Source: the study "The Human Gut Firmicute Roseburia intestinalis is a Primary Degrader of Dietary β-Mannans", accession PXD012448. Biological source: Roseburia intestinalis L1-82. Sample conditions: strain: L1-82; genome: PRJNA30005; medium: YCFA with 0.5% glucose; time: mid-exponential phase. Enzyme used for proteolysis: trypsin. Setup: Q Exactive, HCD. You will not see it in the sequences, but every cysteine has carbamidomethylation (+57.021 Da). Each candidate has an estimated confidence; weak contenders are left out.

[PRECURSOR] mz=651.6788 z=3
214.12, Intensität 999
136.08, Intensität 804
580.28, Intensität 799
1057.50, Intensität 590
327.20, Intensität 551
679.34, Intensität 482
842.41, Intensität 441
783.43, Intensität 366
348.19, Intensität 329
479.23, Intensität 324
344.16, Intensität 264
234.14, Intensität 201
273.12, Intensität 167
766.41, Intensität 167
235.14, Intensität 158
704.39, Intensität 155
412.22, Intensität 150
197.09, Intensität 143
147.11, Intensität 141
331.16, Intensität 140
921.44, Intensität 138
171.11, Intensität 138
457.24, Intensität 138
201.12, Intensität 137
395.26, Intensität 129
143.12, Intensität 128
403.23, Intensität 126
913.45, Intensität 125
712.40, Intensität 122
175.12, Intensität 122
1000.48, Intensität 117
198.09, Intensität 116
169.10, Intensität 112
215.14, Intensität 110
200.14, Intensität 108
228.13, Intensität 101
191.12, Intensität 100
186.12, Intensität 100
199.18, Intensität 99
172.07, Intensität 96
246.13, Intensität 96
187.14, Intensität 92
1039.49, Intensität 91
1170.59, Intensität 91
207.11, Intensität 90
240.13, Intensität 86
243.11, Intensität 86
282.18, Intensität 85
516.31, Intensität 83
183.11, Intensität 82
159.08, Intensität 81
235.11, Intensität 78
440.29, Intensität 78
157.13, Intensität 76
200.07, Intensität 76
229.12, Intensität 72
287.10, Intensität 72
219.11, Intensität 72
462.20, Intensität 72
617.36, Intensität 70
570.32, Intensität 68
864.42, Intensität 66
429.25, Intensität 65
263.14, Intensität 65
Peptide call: VNLITGNAIGSAYVTMNSK
Confidence: 99%
Modifications: none
Formula: C84H141N23O28S
Monoisotopic mass: 1952.0037 Da
Precursor error: +5.6 ppm
Share of listed intensity explained: 77%
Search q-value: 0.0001
Order not shown by the fragments: V1-N2, T5-N7
Marked peaks:
214.12, Intensität 999 = b2
136.08, Intensität 804 = immonium Y
580.28, Intensität 799 = y5
1057.50, Intensität 590 = y10
327.20, Intensität 551 = b3
679.34, Intensität 482 = y6
842.41, Intensität 441 = y7
783.43, Intensität 366 = b8
348.19, Intensität 329 = y3
479.23, Intensität 324 = y4
344.16, Intensität 264 = internal TGNA
234.14, Intensität 201 = y2
273.12, Intensität 167 = internal TGN
766.41, Intensität 167 = b8-NH3
235.14, Intensität 158 = internal YV-CO
704.39, Intensität 155 = unknown
412.22, Intensität 150 = unknown
197.09, Intensität 143 = b2-NH3
147.11, Intensität 141 = y1
331.16, Intensität 140 = y3-NH3
921.44, Intensität 138 = unknown
171.11, Intensität 138 = unknown
457.24, Intensität 138 = unknown
201.12, Intensität 137 = internal VT
395.26, Intensität 129 = unknown
143.12, Intensität 128 = unknown
403.23, Intensität 126 = unknown
913.45, Intensität 125 = y8
712.40, Intensität 122 = b7
175.12, Intensität 122 = unknown
1000.48, Intensität 117 = y9
198.09, Intensität 116 = unknown
169.10, Intensität 112 = unknown
215.14, Intensität 110 = internal IT
200.14, Intensität 108 = internal NL-CO
228.13, Intensität 101 = internal NL
191.12, Intensität 100 = unknown
186.12, Intensität 100 = a2
199.18, Intensität 99 = unknown
172.07, Intensität 96 = internal GN
246.13, Intensität 96 = unknown
187.14, Intensität 92 = internal IT-CO
1039.49, Intensität 91 = y10-H2O
1170.59, Intensität 91 = y11
207.11, Intensität 90 = internal AY-CO
240.13, Intensität 86 = unknown
243.11, Intensität 86 = internal GNA
282.18, Intensität 85 = unknown
516.31, Intensität 83 = unknown
183.11, Intensität 82 = internal VT-H2O
159.08, Intensität 81 = internal TG
235.11, Intensität 78 = internal AY
440.29, Intensität 78 = b4
157.13, Intensität 76 = unknown
200.07, Intensität 76 = unknown
229.12, Intensität 72 = unknown
287.10, Intensität 72 = unknown
219.11, Intensität 72 = unknown
462.20, Intensität 72 = y4-NH3
617.36, Intensität 70 = unknown
570.32, Intensität 68 = unknown
864.42, Intensität 66 = unknown
429.25, Intensität 65 = unknown
263.14, Intensität 65 = internal YV
Another precursor seems to contribute: GLATLCIGGGMGCSTIVER [z=3] - 171.11 = b2, 175.12 = y1, 403.23 = y3, 516.31 = y4, 617.36 = y5, 704.39 = y6, 864.42 = y7, 921.44 = y8